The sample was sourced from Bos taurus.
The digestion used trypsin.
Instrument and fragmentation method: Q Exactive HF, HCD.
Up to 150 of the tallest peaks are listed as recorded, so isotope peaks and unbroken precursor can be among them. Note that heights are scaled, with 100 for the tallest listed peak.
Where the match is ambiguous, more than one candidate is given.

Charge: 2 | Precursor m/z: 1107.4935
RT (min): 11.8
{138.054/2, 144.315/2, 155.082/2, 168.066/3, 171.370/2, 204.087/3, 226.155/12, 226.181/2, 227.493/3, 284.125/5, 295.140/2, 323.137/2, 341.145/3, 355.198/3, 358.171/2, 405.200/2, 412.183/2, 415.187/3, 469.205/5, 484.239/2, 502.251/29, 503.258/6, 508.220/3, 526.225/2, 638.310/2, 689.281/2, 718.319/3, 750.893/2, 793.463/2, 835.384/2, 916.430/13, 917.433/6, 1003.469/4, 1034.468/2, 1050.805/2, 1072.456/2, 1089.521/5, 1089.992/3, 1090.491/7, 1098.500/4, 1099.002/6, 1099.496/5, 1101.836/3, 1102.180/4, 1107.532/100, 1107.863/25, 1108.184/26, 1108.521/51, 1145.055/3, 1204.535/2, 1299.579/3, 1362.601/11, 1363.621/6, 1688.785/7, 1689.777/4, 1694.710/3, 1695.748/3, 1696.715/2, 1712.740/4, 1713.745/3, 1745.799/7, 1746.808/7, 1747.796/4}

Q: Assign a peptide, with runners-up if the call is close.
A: GPGEQGPTQGTNSSPTSEPKEE (very high, 99%)

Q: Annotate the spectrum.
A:
y3	405.200
y4	502.251
y6	718.319
y8	916.430
y9	1003.469
y10	1090.491
y11	1204.535
y13	1362.601
y16	1688.785
y17	1745.799
b2	155.082
b4	341.145
b5	469.205
b6	526.225
b18	1712.740
y4-H2O	484.239
b4-H2O	323.137
b6-H2O	508.220
b18-H2O	1694.710
p-H2O(2+)	1098.500
internal-PK	226.155
internal-PGE	284.125
internal-EPK	355.198
internal-PGEQ	412.183
y4 isotope	503.258
y8 isotope	917.433
p-H2O(2+) isotope	1099.002
p-H2O(2+) 2nd isotope	1099.496
y16 isotope	1689.777
b18 isotope	1713.745
y17 isotope	1746.808